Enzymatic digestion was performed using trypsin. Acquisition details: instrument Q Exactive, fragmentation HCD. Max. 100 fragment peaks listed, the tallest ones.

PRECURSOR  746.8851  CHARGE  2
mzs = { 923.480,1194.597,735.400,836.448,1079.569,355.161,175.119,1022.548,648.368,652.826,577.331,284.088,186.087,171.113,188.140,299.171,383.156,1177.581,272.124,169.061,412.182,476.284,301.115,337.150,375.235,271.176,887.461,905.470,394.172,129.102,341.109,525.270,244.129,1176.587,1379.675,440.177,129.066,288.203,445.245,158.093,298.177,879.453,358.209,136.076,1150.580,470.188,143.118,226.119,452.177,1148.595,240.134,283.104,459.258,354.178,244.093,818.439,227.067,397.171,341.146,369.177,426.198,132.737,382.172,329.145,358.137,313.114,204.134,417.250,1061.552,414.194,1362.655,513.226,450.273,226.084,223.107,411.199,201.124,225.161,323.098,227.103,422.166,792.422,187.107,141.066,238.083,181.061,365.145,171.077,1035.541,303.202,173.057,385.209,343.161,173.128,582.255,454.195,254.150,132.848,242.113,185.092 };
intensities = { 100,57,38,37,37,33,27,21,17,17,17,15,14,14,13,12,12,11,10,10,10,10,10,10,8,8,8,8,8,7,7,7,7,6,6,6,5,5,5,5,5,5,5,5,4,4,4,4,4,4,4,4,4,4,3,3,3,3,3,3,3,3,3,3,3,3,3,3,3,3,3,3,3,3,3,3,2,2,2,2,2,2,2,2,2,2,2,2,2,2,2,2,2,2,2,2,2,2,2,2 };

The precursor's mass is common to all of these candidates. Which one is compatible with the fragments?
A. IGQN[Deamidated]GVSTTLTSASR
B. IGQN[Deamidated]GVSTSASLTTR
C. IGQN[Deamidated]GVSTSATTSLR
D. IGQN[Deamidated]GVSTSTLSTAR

Candidate C. Series b and y, matched ions: 11 for A, 13 for B, 16 for C and 12 for D.

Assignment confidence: 0.99
Interpreted peaks: 143.118 is a2+, 158.093 is y1-NH3+, 171.113 is b2+, 173.057 is int(N[Deamidated]G), 173.128 is int(SL-CO), 175.119 is y1+, 186.087 is int(GQ), 187.107 is int(VS), 201.124 is int(SL), 226.119 is int(GVS-H2O), 244.093 is int(QN[Deamidated]), 244.129 is int(GVS), 271.176 is a3+, 272.124 is int(N[Deamidated]GV), 288.203 is y2+, 299.171 is b3+, 301.115 is int(GQN[Deamidated]), 358.137 is int(GQN[Deamidated]G), 358.209 is y3-NH3+, 375.235 is y3+, 397.171 is b4-NH3+, 414.194 is b4+, 454.195 is b5-NH3+, 459.258 is y4-NH3+, 476.284 is y4+, 577.331 is y5+, 648.368 is y6+, 652.826 is y13-H2O++, 735.400 is y7+, 818.439 is y8-H2O+, 836.448 is y8+, 905.470 is y9-H2O+, 923.480 is y9+, 1022.548 is y10+, 1061.552 is y11-H2O+, 1079.569 is y11+, 1176.587 is y12-H2O+, 1177.581 is y12-NH3+, 1194.597 is y12+, 1362.655 is y14-NH3+, 1379.675 is y14+